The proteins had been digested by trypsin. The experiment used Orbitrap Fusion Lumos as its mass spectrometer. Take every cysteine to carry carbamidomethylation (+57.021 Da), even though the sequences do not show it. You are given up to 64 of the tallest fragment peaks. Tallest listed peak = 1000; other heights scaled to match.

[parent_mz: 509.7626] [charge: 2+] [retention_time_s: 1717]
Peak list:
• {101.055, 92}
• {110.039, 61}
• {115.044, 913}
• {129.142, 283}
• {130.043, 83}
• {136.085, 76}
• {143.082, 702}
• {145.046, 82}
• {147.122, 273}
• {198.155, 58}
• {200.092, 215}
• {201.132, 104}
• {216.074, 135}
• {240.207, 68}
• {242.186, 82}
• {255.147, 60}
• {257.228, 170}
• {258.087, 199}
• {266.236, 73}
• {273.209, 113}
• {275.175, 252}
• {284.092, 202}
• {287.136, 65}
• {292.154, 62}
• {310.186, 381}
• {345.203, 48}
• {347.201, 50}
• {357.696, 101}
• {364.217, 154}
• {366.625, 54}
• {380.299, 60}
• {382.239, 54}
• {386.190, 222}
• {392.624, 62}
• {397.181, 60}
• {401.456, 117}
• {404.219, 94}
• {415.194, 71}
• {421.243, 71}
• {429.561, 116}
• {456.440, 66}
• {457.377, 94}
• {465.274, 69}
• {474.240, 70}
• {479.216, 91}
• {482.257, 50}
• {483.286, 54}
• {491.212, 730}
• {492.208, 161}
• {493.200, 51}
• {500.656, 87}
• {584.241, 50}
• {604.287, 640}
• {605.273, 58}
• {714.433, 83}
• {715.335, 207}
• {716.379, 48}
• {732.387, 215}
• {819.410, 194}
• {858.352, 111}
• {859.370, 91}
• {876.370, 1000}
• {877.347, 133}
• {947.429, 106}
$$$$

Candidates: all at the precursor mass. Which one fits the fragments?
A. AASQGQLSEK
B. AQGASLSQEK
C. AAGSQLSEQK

Answer: C (AAGSQLSEQK). The b and y ions that match come to 3 for A, 4 for B and 8 for C.

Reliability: high, 99%
Peaks accounted for: 143.082 -> b2, 275.175 -> y2, 287.136 -> b4, 357.696 -> y6-H2O^2, 386.190 -> y3-H2O, 397.181 -> b5-H2O, 404.219 -> y3, 415.194 -> b5, 474.240 -> y9^2, 715.335 -> y6-NH3, 732.387 -> y6, 819.410 -> y7